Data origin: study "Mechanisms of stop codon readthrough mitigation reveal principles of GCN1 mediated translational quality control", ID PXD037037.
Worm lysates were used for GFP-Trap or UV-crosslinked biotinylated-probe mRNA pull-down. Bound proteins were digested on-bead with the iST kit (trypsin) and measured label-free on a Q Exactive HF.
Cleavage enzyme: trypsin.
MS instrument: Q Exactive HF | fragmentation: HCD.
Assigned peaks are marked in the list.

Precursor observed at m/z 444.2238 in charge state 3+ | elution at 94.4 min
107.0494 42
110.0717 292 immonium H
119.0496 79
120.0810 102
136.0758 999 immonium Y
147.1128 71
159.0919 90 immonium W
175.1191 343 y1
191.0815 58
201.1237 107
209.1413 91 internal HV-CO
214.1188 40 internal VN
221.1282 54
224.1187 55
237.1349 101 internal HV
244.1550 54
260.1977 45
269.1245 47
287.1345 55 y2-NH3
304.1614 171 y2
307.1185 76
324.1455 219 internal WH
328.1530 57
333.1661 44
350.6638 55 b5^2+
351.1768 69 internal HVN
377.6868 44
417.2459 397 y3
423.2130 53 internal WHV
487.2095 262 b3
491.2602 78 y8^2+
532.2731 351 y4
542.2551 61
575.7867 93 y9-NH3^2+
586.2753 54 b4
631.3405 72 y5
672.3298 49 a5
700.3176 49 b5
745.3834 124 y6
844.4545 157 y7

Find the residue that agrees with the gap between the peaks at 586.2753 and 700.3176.
With a residue mass of 114.0429, asparagine (N) matches the gap of 114.0423.

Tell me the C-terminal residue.
The residue is arginine (R).

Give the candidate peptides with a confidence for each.
YWHVNVDLER (confidence 99%)

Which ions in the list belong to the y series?
y1, y2, y3, y4, y5, y6, y7 and y8.

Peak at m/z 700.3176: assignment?
m/z 700.3176 is identified as b5, representing the first 5 residues (YWHVN), charge 1+.